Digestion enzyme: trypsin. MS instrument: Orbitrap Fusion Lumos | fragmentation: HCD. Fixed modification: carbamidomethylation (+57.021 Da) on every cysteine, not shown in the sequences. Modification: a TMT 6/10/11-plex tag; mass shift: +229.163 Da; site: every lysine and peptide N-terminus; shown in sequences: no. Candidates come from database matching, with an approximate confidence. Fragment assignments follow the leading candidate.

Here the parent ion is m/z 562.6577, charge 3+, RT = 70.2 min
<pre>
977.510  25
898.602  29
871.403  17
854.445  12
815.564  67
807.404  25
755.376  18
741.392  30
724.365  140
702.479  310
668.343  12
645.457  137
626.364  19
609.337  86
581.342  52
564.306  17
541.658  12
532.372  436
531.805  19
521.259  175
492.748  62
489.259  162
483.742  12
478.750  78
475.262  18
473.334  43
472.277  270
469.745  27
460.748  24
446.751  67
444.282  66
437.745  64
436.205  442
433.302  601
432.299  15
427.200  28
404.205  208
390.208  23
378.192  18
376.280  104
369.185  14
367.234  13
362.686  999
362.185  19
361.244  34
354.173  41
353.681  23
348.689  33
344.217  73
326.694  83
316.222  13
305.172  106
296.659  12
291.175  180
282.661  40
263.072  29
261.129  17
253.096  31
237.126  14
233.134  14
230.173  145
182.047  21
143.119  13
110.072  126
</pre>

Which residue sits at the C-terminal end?
That is lysine (K).

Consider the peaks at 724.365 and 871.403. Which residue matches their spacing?
The separation is 147.038, consistent with methionine (M) with oxidation at residue mass 147.035.

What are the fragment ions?
  376.280 y1
  433.302 y2
  532.372 y3
  645.457 y4
  702.479 y5
  815.564 y6
  344.217 b1
  472.277 b2
  609.337 b3
  305.172 b3^2
  724.365 b4
  362.686 b4^2
  871.403 b5
  436.205 b5^2
  492.748 b6^2
  521.259 b7^2
  898.602 y7-64
  296.659 b3-17^2
  353.681 b4-18^2
  354.173 b4-17^2
  807.404 b5-64
  427.200 b5-18^2
  483.742 b6-18^2
  977.510 b7-64
  316.222 a1
  444.282 a2
  581.342 a3
  233.134 M(+15.99)L-28 internal
  253.096 HD internal
  261.129 M(+15.99)L internal
  263.072 DM(+15.99) internal
  110.072 H immonium
  230.173 cleaved tag

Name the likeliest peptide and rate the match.
NQHDM(+15.99)LGLVGK
Conf.: very strong, 99%

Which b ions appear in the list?
b1, b2, b3, b4, b5, b6 and b7.

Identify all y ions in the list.
y1, y2, y3, y4, y5 and y6.

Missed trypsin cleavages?
Missed sites: 0.

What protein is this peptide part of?
ABC transporter related (Dhaf_0345, B8G1N9), residues 169 to 179.